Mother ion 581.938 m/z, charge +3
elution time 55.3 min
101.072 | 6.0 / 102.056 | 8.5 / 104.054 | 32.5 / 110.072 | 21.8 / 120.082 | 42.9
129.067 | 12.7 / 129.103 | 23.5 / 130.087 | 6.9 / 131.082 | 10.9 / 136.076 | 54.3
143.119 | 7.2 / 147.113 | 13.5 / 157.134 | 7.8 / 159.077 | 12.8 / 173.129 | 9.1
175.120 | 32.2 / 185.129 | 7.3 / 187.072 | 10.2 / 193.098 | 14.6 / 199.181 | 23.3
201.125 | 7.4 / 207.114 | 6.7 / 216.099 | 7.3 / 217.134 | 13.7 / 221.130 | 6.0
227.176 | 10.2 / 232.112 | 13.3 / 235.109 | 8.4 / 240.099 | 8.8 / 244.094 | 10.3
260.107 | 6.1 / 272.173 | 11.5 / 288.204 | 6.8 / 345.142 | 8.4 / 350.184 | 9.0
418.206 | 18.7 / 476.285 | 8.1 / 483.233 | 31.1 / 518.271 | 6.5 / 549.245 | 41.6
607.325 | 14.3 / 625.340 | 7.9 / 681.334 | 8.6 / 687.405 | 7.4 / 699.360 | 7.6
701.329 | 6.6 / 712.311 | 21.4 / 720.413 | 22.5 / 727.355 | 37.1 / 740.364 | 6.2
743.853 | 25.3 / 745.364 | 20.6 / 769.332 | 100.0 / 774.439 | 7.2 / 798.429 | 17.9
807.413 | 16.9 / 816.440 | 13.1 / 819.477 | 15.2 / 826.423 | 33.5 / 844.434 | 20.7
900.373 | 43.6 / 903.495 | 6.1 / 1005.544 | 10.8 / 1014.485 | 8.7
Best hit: EQSRPFVMGYMNER - 99%
Modifications: none | Calculated mass: 1742.7869 Da | Cleavages seen: 9 of 13 | Protein: WD repeat-containing protein 72 (WDR72, Q3MJ13) | Position in protein: 319-332 | Species: Homo sapiens | Measured neutral mass: 1742.792 Da
Peak identities:
101.072 | 6.0 (immonium Q) / 102.056 | 8.5 (a1) / 104.054 | 32.5 (immonium M) / 110.072 | 21.8 (n/a) / 120.082 | 42.9 (immonium F)
129.067 | 12.7 (n/a) / 129.103 | 23.5 (n/a) / 130.087 | 6.9 (n/a) / 131.082 | 10.9 (n/a) / 136.076 | 54.3 (immonium Y)
143.119 | 7.2 (n/a) / 147.113 | 13.5 (n/a) / 157.134 | 7.8 (n/a) / 159.077 | 12.8 (n/a) / 173.129 | 9.1 (n/a)
175.120 | 32.2 (y1) / 185.129 | 7.3 (n/a) / 187.072 | 10.2 (n/a) / 193.098 | 14.6 (n/a) / 199.181 | 23.3 (n/a)
201.125 | 7.4 (n/a) / 207.114 | 6.7 (n/a) / 216.099 | 7.3 (internal-QS) / 217.134 | 13.7 (n/a) / 221.130 | 6.0 (n/a)
227.176 | 10.2 (n/a) / 232.112 | 13.3 (n/a) / 235.109 | 8.4 (n/a) / 240.099 | 8.8 (b2-H2O) / 244.094 | 10.3 (internal-NE)
260.107 | 6.1 (n/a) / 272.173 | 11.5 (n/a) / 288.204 | 6.8 (n/a) / 345.142 | 8.4 (b3) / 350.184 | 9.0 (n/a)
418.206 | 18.7 (y3) / 476.285 | 8.1 (n/a) / 483.233 | 31.1 (b4-H2O) / 518.271 | 6.5 (n/a) / 549.245 | 41.6 (y4)
607.325 | 14.3 (n/a) / 625.340 | 7.9 (n/a) / 681.334 | 8.6 (n/a) / 687.405 | 7.4 (n/a) / 699.360 | 7.6 (n/a)
701.329 | 6.6 (n/a) / 712.311 | 21.4 (y5) / 720.413 | 22.5 (n/a) / 727.355 | 37.1 (b6-H2O) / 740.364 | 6.2 (n/a)
743.853 | 25.3 (y12²⁺) / 745.364 | 20.6 (b6) / 769.332 | 100.0 (y6) / 774.439 | 7.2 (n/a) / 798.429 | 17.9 (n/a)
807.413 | 16.9 (n/a) / 816.440 | 13.1 (a7) / 819.477 | 15.2 (n/a) / 826.423 | 33.5 (b7-H2O) / 844.434 | 20.7 (b7)
900.373 | 43.6 (y7) / 903.495 | 6.1 (n/a) / 1005.544 | 10.8 (n/a) / 1014.485 | 8.7 (b9-H2O)

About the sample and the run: The analysed material came from Homo sapiens. Recorded for this sample: material: kidney tissue; method: LC-MS/MS, Q Exactive HF. The protease here was trypsin. Fragmentation: HCD.